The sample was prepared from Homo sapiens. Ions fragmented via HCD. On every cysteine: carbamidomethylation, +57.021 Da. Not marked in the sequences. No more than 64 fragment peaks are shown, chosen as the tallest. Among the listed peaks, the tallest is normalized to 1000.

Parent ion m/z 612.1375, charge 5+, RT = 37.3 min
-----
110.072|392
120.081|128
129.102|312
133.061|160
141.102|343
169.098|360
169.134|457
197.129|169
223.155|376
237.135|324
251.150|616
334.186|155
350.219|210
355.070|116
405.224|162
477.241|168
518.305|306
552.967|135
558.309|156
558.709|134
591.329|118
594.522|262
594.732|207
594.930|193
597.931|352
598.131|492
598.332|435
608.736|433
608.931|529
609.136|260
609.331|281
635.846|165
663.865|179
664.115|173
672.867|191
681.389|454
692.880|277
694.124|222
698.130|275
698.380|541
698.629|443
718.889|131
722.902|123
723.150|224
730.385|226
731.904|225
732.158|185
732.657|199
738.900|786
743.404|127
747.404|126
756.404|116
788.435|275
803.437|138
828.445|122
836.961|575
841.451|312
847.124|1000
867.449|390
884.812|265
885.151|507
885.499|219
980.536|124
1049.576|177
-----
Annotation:
y1 +N 133.061
y9 1049.576
y12++ +VGR 681.389
y13++ +D 738.900
y14++ +V 788.435
y15++ +P 836.961
y15+++ 558.309
y22+++ 847.124
y23+++ +L 884.812
y24^5 +H 558.709
y26^5 +PV 597.931
b2 +AP 169.098
b4 +VH 405.224
b5 +L 518.305
b12++ 692.880
y12-NH3++ 672.867
y13-NH3++ 730.385
y15-NH3++ 828.445
a2 141.102
precursor-NH3^5 608.736
internal PVH 334.186
internal VHL 350.219
immonium H 110.072
y26^5 iso1 598.131
y26^5 iso2 598.332
precursor-NH3^5 iso1 608.931
precursor-NH3^5 iso2 609.136
precursor-NH3^5 iso3 609.331
y23+++ iso1 885.151
Shortlist:
1. APVHLPQRPEMKPVDVGRPVIRPPEQN (very likely)
Molecular formula: C135H222N42O37S
Monoisotopic mass: 3055.6502 Da
Error: +0.3 ppm
Share of listed intensity explained: 55%
Bond coverage: 11 of 26
From protein: Bromodomain-containing protein 4 (BRD4, O60885)
Organism: Homo sapiens
Precursor neutral mass: 3055.651 Da